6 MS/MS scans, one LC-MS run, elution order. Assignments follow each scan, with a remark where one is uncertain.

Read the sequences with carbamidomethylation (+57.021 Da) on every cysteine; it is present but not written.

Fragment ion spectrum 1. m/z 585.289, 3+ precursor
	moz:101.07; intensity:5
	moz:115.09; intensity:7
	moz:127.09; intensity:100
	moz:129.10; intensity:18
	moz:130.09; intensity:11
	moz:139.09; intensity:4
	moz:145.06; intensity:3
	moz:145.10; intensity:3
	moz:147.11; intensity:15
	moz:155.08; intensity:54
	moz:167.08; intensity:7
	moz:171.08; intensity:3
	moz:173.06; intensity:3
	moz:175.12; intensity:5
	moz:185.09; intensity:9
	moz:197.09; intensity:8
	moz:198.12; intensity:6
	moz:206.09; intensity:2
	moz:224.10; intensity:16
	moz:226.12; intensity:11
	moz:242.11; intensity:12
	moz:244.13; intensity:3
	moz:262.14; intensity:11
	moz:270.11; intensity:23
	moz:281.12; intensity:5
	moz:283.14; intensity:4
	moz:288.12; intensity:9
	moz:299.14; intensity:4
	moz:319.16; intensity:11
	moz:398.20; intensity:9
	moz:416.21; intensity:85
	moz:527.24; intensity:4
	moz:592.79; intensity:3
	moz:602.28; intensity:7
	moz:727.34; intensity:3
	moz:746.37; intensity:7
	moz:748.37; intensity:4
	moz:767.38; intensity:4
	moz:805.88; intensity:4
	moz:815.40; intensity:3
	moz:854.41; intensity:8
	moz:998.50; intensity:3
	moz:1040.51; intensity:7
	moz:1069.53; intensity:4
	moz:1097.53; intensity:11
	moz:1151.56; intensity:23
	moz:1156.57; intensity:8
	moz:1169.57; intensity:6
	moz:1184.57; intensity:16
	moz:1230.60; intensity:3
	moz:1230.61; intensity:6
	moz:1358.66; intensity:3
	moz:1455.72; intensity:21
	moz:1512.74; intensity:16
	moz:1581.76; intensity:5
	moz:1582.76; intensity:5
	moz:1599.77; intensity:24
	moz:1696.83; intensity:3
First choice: not identified

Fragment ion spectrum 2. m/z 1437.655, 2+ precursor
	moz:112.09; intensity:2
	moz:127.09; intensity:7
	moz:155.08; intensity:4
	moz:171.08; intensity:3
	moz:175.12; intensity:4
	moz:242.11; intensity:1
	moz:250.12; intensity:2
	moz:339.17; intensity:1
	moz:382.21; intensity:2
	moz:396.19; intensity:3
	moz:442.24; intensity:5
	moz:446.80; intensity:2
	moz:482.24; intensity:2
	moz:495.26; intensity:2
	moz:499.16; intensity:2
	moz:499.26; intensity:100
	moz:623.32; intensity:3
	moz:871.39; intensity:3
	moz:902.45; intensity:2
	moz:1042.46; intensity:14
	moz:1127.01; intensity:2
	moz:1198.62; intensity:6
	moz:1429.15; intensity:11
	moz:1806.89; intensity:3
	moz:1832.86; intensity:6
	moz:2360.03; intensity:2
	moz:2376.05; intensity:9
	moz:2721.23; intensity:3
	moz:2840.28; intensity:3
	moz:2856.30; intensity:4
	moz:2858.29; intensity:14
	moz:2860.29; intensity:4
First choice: GPP[Oxidation]GAVGAP[Oxidation]GVNGAP[Oxidation]GEAGRDGNP[Oxidation]GSDGPP[Oxidation]GR
Probability: 35%
Assignments: y1 175.12; y4 442.24; y5 499.26; y9 871.39; y11 1042.46; b2 155.08; b5 396.19; b6 495.26; b8 623.32; b21 1832.86; b27 2376.05; y5-17 482.24; b3-18 250.12; a2 127.09; parent-17^2 1429.15; int. P[Oxidation]G 171.08; int. P[Oxidation]GA 242.11; int. PP[Oxidation]GA 339.17; Imm-R-17 112.09

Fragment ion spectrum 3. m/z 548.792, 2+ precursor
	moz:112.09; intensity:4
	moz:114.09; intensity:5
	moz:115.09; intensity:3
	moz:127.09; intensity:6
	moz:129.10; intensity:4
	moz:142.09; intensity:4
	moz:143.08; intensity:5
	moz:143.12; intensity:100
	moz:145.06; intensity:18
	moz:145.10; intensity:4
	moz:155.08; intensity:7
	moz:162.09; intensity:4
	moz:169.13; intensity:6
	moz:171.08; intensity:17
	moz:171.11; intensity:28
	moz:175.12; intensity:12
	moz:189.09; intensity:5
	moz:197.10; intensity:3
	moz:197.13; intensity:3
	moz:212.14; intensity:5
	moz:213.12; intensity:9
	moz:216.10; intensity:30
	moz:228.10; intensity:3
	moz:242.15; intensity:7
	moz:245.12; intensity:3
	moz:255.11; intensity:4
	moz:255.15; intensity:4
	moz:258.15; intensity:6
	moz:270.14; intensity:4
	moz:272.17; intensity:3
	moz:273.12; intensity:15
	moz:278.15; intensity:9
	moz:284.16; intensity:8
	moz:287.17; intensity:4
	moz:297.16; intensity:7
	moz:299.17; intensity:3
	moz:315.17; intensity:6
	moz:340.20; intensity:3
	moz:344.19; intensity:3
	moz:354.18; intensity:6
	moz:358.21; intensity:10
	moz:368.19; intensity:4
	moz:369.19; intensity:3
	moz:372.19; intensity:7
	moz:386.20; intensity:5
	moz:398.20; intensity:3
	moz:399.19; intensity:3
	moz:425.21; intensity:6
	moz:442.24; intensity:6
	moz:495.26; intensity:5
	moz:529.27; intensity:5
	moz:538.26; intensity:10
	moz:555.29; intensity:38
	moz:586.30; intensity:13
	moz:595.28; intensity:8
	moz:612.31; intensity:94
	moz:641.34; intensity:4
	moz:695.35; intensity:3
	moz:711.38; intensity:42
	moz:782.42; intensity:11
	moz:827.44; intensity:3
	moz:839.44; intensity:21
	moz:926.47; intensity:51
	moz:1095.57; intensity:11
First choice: GISGAVGP[Oxidation]P[Oxidation]GPR
Probability: 75%
Assignments: y1 175.12; y2 272.17; y4 442.24; y5 555.29; y6 612.31; y7 711.38; y8 782.42; y9 839.44; y10 926.47; b2 171.11; b3 258.15; b4 315.17; b5 386.20; y2-17 255.15; y4-17 425.21; y5-17 538.26; y6-17 595.28; b4-18 297.16; b5-18 368.19; a2 143.12; a4 287.17; a5 358.21; int. GP-28 127.09; int. GP[Oxidation]-28 143.08; int. SG 145.06; int. GP 155.08; int. GP[Oxidation] 171.08; int. SGA 216.10; int. VGP[Oxidation] 270.14; Imm-R-17 112.09

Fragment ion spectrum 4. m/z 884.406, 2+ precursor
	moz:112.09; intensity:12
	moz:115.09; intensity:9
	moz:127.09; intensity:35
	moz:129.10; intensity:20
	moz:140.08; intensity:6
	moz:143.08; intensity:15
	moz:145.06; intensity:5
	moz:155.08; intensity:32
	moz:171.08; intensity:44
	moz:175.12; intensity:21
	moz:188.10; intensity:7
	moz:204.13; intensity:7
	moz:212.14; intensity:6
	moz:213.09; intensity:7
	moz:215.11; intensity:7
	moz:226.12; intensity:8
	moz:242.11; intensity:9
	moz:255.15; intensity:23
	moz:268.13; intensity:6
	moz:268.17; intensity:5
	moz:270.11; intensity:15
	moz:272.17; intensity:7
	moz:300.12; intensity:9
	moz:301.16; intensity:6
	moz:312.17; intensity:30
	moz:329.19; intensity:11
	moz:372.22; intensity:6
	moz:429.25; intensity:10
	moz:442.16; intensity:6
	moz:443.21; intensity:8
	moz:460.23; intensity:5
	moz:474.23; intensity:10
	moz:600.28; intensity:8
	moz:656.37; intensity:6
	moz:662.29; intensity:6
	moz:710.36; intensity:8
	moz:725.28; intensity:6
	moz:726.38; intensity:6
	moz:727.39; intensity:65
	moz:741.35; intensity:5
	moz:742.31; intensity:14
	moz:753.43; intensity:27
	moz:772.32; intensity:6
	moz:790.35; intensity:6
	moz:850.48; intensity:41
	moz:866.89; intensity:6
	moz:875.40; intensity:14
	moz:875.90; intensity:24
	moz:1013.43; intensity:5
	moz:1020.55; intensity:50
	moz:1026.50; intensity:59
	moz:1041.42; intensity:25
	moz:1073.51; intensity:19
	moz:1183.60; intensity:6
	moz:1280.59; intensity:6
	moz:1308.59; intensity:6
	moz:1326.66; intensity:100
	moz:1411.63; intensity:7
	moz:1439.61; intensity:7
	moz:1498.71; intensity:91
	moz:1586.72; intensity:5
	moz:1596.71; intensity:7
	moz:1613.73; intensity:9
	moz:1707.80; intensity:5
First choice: GPN[Deamidated]GDSGRP[Oxidation]GEPGLMGPR
Probability: 80%
Assignments: y1 175.12; y2 272.17; y3 329.19; y4 460.23; y7 727.39; y10 1026.50; y13 1326.66; y15 1498.71; y16 1613.73; b2 155.08; b3 270.11; b5 442.16; b8 742.31; b11 1041.42; b14 1308.59; b15 1439.61; y2-17 255.15; y3-17 312.17; y4-17 443.21; y7-17 710.36; y16-17 1596.71; b8-17 725.28; a2 127.09; a3 242.11; a11 1013.43; a14 1280.59; a15 1411.63; parent-18^2 875.40; parent-17^2 875.90; int. P[Oxidation]G-28 143.08; int. SG 145.06; int. P[Oxidation]G 171.08; int. PN[Deamidated] 213.09; int. PGL 268.17; int. P[Oxidation]GE 300.12; int. SGR 301.16; Imm-R-17 112.09

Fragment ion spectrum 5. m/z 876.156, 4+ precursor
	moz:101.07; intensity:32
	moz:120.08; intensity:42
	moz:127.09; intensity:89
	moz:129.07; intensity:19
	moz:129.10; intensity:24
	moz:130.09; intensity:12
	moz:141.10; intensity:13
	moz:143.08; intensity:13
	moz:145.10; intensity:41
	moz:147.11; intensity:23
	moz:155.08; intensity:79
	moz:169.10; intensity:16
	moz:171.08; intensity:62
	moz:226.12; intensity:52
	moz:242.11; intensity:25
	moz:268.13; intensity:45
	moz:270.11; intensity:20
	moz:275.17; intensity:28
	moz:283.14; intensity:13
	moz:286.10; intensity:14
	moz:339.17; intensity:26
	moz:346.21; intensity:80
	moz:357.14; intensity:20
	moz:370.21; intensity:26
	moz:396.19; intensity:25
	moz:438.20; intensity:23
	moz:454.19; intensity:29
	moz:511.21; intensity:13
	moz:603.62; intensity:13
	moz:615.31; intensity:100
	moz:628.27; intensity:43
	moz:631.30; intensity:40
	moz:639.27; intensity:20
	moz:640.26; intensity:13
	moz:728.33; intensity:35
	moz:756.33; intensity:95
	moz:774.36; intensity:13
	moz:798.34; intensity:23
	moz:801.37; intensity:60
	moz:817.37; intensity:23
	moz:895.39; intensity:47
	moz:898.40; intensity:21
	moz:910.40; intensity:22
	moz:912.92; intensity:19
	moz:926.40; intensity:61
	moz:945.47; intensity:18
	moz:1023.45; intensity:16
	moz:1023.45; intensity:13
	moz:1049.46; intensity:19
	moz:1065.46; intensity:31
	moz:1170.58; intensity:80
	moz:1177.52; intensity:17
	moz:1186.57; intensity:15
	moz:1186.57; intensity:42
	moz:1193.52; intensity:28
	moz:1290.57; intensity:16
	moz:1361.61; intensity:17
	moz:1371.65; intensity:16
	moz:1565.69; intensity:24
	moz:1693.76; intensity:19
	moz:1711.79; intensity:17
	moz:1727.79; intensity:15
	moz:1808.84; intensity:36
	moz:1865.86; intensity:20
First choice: GAP[Oxidation]GDRGEP[Oxidation]GPP[Oxidation]GPAGFAGPP[Oxidation]GADGQPGAKGEP[Oxidation]GDAGAK
Probability: 30%
Competing matches: GAP[Oxidation]GDRGEP[Oxidation]GPP[Oxidation]GPAGFAGPPGADGQP[Oxidation]GAKGEP[Oxidation]GDAGAK, 25%; GAP[Oxidation]GDRGEP[Oxidation]GPP[Oxidation]GPAGFAGPP[Oxidation]GADGQP[Oxidation]GAKGEPGDAGAK, 5%
The peaks do not settle the modification site.
Assignments for the leading candidate: y1 147.11; y3 275.17; y4 346.21; y7 631.30; y9 817.37; y10 945.47; y13 1170.58; y19 1711.79; y20 1808.84; y20^3 603.62; y21 1865.86; b2 129.07; b3 242.11; b8 756.33; b10 926.40; b11 1023.45; b13 1193.52; b14 1290.57; b15 1361.61; b17 1565.69; b19 1693.76; y1-18 129.10; y1-17 130.09; b24-17^2 1065.46; a2 101.07; a8 728.33; a10 898.40; int. GP-28 127.09; int. PA-28 141.10; int. P[Oxidation]G-28 143.08; int. GP 155.08; int. PA 169.10; int. P[Oxidation]G 171.08; int. QP 226.12; int. P[Oxidation]GP 268.13; int. GQP 283.14; int. P[Oxidation]GD 286.10; int. P[Oxidation]GPA 339.17; int. AP[Oxidation]GD 357.14; int. P[Oxidation]GPAG 396.19; int. P[Oxidation]GPP[Oxidation]G 438.20; int. PP[Oxidation]GAD 454.19; int. PP[Oxidation]GADG 511.21; int. P[Oxidation]GDRGE 628.27; Imm-F 120.08

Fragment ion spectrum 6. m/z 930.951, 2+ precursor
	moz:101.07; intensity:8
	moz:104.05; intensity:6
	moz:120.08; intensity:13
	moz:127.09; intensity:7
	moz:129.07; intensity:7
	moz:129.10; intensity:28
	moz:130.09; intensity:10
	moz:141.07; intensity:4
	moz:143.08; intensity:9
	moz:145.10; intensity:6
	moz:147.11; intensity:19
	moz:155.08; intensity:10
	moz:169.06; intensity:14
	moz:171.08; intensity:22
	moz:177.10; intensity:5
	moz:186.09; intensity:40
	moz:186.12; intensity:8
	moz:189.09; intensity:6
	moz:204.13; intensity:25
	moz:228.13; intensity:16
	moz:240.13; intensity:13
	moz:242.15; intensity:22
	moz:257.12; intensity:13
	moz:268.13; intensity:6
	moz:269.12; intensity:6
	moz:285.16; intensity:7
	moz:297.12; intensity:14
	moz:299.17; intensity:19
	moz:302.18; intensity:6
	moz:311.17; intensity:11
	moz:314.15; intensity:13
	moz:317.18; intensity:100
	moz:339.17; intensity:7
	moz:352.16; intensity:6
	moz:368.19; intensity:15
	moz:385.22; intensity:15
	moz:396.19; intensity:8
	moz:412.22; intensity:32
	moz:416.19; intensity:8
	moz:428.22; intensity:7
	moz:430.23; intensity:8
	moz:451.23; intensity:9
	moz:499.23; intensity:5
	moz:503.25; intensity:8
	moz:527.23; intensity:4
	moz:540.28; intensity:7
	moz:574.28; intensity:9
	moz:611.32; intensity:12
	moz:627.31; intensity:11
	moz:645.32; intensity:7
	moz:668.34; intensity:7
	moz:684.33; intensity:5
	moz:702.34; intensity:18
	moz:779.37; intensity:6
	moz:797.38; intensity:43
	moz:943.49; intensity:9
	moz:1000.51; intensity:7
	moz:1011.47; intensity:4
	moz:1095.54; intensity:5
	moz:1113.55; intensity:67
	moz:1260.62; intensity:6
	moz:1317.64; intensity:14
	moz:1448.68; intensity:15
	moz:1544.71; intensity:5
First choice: GQAGVMGFP[Oxidation]GP[Oxidation]KGAAGEP[Oxidation]GK
Probability: 75%
Assignments: y1 147.11; y2 204.13; y3 317.18; y5 503.25; y6 574.28; y7 645.32; y8 702.34; y10 943.49; y11 1000.51; y12 1113.55; y13 1260.62; y14 1317.64; y15 1448.68; b2 186.09; b3 257.12; b4 314.15; b17 1544.71; y1-18 129.10; y1-17 130.09; y2-18 186.12; y3-18 299.17; y4-18 428.22; y7-18 627.31; y8-18 684.33; y12-18 1095.54; b2-17 169.06; b4-17 297.12; b5-17 396.19; b6-17 527.23; int. AG 129.07; int. AA 143.08; int. P[Oxidation]G 171.08; int. AGV 228.13; int. P[Oxidation]K 242.15; int. P[Oxidation]GP[Oxidation]K 412.22; int. P[Oxidation]GP[Oxidation]KGA 540.28; Imm-Q 101.07; Imm-M 104.05; Imm-F 120.08

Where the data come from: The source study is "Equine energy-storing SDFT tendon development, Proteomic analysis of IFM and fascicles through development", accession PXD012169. Taxon: Equus caballus. Conditions of this sample: material: superficial digital flexor tendon fascicles. The digest was prepared with trypsin. Tandem mass spectra were obtained on Q Exactive.